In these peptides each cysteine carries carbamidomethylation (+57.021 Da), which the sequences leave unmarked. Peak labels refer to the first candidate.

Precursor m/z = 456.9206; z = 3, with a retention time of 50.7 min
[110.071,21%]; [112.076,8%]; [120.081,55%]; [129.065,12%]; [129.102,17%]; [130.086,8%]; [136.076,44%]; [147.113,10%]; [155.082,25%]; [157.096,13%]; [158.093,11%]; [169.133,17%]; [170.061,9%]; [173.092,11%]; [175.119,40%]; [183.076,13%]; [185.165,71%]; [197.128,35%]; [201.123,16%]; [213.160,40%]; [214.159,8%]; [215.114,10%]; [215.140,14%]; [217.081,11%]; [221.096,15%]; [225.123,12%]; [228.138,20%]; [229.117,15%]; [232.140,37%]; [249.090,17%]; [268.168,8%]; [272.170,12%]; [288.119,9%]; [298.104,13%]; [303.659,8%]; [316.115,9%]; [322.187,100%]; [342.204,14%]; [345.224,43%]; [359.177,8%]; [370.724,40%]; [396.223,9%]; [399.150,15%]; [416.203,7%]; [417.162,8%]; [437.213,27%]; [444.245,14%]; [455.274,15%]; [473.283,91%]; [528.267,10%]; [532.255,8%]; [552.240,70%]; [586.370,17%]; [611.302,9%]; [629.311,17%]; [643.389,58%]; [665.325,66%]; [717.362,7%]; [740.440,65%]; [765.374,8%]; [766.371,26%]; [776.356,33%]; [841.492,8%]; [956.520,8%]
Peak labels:
m/z 175.12: y1 +R
m/z 232.14: y2 +G
m/z 345.22: y3 +I
m/z 473.28: y4 +Q
m/z 586.37: y5 +I
m/z 643.39: y6 +G
m/z 740.44: y7 +P
m/z 370.72: y7^2
m/z 841.49: y8 +T
m/z 956.52: y9 +D
m/z 213.16: b2 +IV
m/z 342.20: b3 +E
m/z 528.27: b5 +AD
m/z 629.31: b6 +T
m/z 158.09: y1-NH3
m/z 215.11: y2-NH3
m/z 455.27: y4-H2O
m/z 611.30: b6-H2O
m/z 765.37: b8-H2O
m/z 185.17: a2
m/z 268.17: PGI internal
m/z 288.12: ADT internal
m/z 298.10: EAD-H2O internal
m/z 316.12: EAD internal
m/z 396.22: PGIQ internal
m/z 417.16: EADT internal
Putative peptide: IVEADTPGIQIGR, near certain, 99%
Mods: none
Chemical formula: C59H101N17O20
Calculated mass: 1367.7409 Da
Precursor error: -0.7 ppm
Explained intensity: 45%
Cleavages seen: 11 of 12
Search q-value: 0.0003
Source protein: Medium-chain specific acyl-CoA dehydrogenase, mitochondrial (ACADM, P11310)
Position in protein: 223-235
Organism: Homo sapiens
Neutral mass: 1367.740 Da
Peptide ends: one end was not made by the enzyme
Residues whose order the peaks leave open: I1-V2

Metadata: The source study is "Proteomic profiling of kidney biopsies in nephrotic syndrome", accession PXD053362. The sample material stems from Homo sapiens. Sample details: material: laser-microdissected kidney biopsy tissue (FFPE); clinical group: idiopathic nephrotic syndrome. The digestion used trypsin. These are HCD spectra acquired on Orbitrap Exploris 480.